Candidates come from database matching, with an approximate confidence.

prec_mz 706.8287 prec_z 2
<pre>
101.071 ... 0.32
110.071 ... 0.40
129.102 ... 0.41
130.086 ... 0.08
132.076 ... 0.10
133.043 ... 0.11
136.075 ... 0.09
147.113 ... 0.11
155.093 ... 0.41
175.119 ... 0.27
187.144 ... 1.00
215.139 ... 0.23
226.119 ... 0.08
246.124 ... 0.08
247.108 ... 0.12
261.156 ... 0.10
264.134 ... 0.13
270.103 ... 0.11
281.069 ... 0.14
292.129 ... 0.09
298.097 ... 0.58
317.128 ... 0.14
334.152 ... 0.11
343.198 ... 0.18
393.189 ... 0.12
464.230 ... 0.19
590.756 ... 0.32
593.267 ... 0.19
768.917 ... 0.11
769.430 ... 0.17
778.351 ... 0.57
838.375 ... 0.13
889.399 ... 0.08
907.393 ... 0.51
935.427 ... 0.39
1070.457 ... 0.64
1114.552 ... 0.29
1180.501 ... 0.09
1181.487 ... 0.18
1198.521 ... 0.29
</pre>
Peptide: TIQYEGQEASMR
Match probability: 0.99
Next best: -
PTMs: none | Calculated mass: 1411.6402 Da | Mass error: +1.9 ppm | Protein: Paramyosin (DPMN_112278, A0A9D4QQI0) | Protein positions: 104-115 | Measured neutral mass: 1411.643 Da | Termini: one end was not made by the enzyme
Ions assigned: [(101.071, "immonium Q"), (136.075, "immonium Y"), (175.119, "y1"), (187.144, "a2"), (215.139, "b2"), (264.134, "int QY-CO"), (292.129, "int QY"), (343.198, "b3"), (393.189, "y3"), (464.230, "y4"), (590.756, "y10-H2O²⁺"), (593.267, "y5"), (778.351, "y7"), (907.393, "y8"), (1070.457, "y9"), (1180.501, "y10-H2O"), (1181.487, "y10-NH3"), (1198.521, "y10")]

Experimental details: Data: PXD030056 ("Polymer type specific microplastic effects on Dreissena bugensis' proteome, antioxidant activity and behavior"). Source species: Dreissena rostriformis bugensis. Sample details: material: digestive gland. The protease here was trypsin. Instrument for these spectra: Q Exactive HF-X.